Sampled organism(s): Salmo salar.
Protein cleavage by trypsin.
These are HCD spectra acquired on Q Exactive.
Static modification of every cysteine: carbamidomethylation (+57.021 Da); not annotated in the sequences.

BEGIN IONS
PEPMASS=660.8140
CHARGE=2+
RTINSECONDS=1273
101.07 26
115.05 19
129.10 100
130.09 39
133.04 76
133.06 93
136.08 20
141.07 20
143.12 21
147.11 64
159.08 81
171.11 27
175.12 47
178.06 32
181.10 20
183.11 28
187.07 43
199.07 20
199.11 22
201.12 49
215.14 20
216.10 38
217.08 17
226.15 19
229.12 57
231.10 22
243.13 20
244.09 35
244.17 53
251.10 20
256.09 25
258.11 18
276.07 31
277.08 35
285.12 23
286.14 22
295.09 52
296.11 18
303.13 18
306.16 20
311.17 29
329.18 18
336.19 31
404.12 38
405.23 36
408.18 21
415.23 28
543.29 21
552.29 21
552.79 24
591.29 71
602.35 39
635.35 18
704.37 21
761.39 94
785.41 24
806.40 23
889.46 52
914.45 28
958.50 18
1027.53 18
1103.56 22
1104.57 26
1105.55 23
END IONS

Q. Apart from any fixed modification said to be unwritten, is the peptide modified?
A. No modifications to list.

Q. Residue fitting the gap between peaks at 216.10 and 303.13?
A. Taking the difference yields 87.03, in agreement with serine (S), residue mass 87.03.

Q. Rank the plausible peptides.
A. {"TGGSEQGLGEVMR": "99%"}

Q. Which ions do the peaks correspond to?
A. 101.07 [Q immonium], 141.07 [b2-H2O+], 159.08 [b2+], 175.12 [y1+], 216.10 [b3+], 285.12 [b4-H2O+], 286.14 [int(GEV)], 303.13 [b4+], 306.16 [y2+], 405.23 [y3+], 591.29 [y5+], 704.37 [y6+], 761.39 [y7+], 889.46 [y8+]

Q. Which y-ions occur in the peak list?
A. y1, y2, y3, y5, y6, y7 and y8.

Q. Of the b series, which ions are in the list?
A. b2, b3 and b4.